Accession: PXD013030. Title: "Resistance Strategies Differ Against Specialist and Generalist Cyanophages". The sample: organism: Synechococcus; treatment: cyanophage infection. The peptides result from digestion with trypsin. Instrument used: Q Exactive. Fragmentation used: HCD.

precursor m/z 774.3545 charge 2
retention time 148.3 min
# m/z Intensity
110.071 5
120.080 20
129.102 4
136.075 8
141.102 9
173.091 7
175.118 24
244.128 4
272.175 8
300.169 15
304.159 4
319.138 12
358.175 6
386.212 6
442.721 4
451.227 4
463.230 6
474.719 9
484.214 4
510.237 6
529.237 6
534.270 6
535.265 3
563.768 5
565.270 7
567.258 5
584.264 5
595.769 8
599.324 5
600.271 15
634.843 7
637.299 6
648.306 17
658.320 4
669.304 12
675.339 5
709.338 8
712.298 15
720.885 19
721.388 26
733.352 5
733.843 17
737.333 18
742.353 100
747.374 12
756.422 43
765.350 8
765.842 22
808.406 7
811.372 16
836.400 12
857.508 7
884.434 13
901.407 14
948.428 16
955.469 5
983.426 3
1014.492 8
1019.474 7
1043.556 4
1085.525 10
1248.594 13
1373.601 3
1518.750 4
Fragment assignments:
- y1+ +R, 175.118
- y2+ +E, 304.159
- y3+ +F, 451.227
- y4+ +N, 565.270
- y5+ +M(ox), 712.298
- y6+ +V, 811.372
- y7+ +H, 948.428
- y7++, 474.719
- y8+ +A, 1019.474
- y8++, 510.237
- y9++ +N, 567.258
- y10++ +G, 595.769
- y11++ +F, 669.304
- b3+ +(pyro)-QVF, 358.175
- b5+ +GN, 529.237
- b6+ +A, 600.271
- b7+ +H, 737.333
- b8+ +V, 836.400
- b9+ +M(ox), 983.426
- y5-CH4SO+, 648.306
- y6-CH4SO+, 747.374
- y7-CH4SO+, 884.434
- y7-CH4SO++, 442.721
- y8-CH4SO+, 955.469
- y10-CH4SO++, 563.768
- y11-CH4SO++, 637.299
- a7+, 709.338
- a8+, 808.406
- prec-CH4SO++, 742.353
- prec-H2O++, 765.350
- prec-NH3++, 765.842
- internal FGN, 319.138
- imm(H), 110.071
- imm(F), 120.080
Interpretation: (pyro)-QVFGNAHVM(ox)NFER (confidence 99%)
Modified residues: cyclisation to pyroglutamate on the N-terminus and oxidation on M9
Elemental formula: C68H98N20O20S
Theoretical neutral mass: 1546.6987 Da
Backbone bonds with an ion: 11 of 12